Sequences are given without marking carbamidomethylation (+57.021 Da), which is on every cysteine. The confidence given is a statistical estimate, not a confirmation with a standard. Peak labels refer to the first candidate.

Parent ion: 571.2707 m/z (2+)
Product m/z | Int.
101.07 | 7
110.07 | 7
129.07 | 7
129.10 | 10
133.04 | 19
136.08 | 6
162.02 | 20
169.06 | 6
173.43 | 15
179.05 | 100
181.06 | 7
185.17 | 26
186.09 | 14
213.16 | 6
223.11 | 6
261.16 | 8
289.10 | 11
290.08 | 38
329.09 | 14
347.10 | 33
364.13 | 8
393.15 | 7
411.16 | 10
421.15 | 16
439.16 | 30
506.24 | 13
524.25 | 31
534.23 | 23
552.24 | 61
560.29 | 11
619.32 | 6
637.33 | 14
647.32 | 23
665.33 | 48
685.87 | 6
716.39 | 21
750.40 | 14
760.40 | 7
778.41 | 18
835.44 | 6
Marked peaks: {"y1 +C": 179.05, "y3 +GQ": 364.13, "b4": 439.16, "b5 +I": 552.24, "b6 +I": 665.33, "b7 +I": 778.41, "y2-H2O": 289.10, "y2-NH3": 290.08, "y3-NH3": 347.10, "b2-H2O": 169.06, "b4-H2O": 421.15, "b5-H2O": 534.23, "b6-H2O": 647.32, "b7-H2O": 760.40, "a4": 411.16, "a5": 524.25, "a6": 637.33, "int(GQ)": 186.09, "imm(Q)": 101.07, "imm(H)": 110.07, "imm(C(cam))": 133.04}
Top hit: EGDHIIIGQC
P(correct): 0.50
Could also be: EGDHLIIGQC (0.50)
Leucine and isoleucine cannot be told apart here.
Observed mass: 1140.527 Da

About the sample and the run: Species: Arabidopsis thaliana. The protease used was trypsin. Note that the data were acquired on Q Exactive with HCD fragmentation.